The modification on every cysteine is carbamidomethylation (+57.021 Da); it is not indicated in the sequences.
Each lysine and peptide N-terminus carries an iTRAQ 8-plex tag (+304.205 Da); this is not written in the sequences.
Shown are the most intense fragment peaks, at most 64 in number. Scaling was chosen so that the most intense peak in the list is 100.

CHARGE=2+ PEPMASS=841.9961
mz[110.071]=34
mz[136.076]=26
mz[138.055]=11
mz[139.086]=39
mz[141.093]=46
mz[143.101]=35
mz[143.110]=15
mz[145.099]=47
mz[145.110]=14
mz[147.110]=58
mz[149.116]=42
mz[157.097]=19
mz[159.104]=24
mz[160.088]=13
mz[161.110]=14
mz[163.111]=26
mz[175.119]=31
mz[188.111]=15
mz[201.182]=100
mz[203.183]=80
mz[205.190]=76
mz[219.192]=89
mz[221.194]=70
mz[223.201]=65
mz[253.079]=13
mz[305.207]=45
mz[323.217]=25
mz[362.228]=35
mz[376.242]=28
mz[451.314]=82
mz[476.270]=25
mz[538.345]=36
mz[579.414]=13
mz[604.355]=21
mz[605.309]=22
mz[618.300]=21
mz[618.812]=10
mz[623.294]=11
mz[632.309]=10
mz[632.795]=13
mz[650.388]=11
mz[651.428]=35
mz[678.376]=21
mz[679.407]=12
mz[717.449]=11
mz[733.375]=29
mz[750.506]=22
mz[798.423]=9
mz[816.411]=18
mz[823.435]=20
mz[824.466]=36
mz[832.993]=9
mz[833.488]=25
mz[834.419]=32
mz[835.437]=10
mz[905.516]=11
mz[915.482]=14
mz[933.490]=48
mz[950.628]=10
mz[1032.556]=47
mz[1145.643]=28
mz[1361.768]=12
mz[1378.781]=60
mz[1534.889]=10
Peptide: GNEQTVVLSK
Reliability: 0.99
Modified residues: only the fixed ones
Chemical formula: C59[13C]14H127N19[15N]2O23
Calculated monoisotopic mass: 1681.9824 Da
Mass error: -2.8 ppm
Share of listed intensity explained: 28%
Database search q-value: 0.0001
Measured neutral mass: 1681.978 Da
Peptide ends: one end was not made by the enzyme
Stretches of unproven order: none
Fragment annotation:
ion	m/z
y1	451.314
y2	538.345
y3	651.428
y4	750.506
y6	950.628
y8²⁺	604.355
b1	362.228
b2	476.270
b3	605.309
b4	733.375
b5	834.419
b6	933.490
b7	1032.556
b8	1145.643
b5-H2O	816.411
b6-H2O	915.482
precursor-H2O²⁺	832.993
precursor-NH3²⁺	833.488

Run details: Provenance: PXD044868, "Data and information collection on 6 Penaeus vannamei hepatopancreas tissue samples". Species of origin: Penaeus vannamei. Recorded for this sample: material: hepatopancreas; treatment: white spot syndrome virus infection; time: 12 h post infection. Protease for the digest: trypsin. Instrument = Q Exactive HF.